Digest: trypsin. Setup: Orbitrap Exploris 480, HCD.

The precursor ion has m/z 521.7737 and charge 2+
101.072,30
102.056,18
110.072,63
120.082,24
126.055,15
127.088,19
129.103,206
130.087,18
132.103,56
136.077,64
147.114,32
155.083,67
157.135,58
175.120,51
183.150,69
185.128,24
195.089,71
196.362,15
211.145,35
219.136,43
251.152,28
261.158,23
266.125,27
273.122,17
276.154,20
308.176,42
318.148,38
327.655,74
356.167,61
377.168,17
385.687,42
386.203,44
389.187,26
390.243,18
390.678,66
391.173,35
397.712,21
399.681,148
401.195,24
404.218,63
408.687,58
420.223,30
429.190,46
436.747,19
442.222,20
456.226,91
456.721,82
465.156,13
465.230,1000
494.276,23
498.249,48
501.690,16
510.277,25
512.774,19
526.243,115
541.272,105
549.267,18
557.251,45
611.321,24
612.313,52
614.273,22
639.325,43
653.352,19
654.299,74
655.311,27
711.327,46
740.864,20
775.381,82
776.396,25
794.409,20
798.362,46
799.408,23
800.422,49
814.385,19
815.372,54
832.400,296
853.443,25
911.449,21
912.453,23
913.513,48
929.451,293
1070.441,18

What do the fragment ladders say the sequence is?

Precursor m/z 521.7737 at 2+ works out to 1041.533 Da neutral mass.

y-ion ladder, read starting at the C-terminus, from H2O plus a proton (19.018):
y1 132.103: +113.085 = L/I
y2 219.136: +87.033 = S
y3 276.154: +57.018 = G
y4 404.218: +128.064 = Q
y5 541.272: +137.054 = H
y6 612.313: +71.041 = A
y7 775.381: +163.068 = Y
y8 832.400: +57.019 = G
y9 929.451: +97.051 = P
MH+ minus the last y ion: 113.09 = L/I

b fragments, read from the N-terminus, starting with one proton (1.007):
b2 211.145: +210.138 = a gap that may be L/I + P (this step gives no order)
b(n) 639.325: +428.180 = a stretch of undetermined residues
b(n) 911.449: +272.124 = a stretch of undetermined residues
The last b ion falls 113.08 short of MH+ minus water, which corresponds to L/I

Spectrum assigned to IPGYAHQGSL (calc. 1041.524 Da). The ladders do not distinguish L from I.

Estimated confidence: very strong
Assignments: {"y9 2+": 465.230, "y8": 832.400, "y9": 929.451, "int(PGYAH)": 526.243, "y5": 541.272, "b9 2+": 456.226, "y9-NH3 2+": 456.721, "y7": 775.381, "int(PGYAHQ)": 654.299, "a2": 183.150, "int(PG)": 155.083, "Y immonium": 136.077, "H immonium": 110.072, "y4": 404.218, "y1": 132.103, "y8-NH3": 815.372, "y6": 612.313, "int(GYAH)": 429.190, "y4-H2O": 386.203, "b6": 639.325, "y2": 219.136, "int(PGY)": 318.148, "b2": 211.145, "Q immonium": 101.072, "int(HQ)": 266.125, "int(PGYA)": 389.187, "b9 13C": 912.453, "b9": 911.449, "y3": 276.154, "y8-H2O": 814.385, "int(PG-CO)": 127.088, "parent-H2O 2+": 512.774, "int(QGS)": 273.122}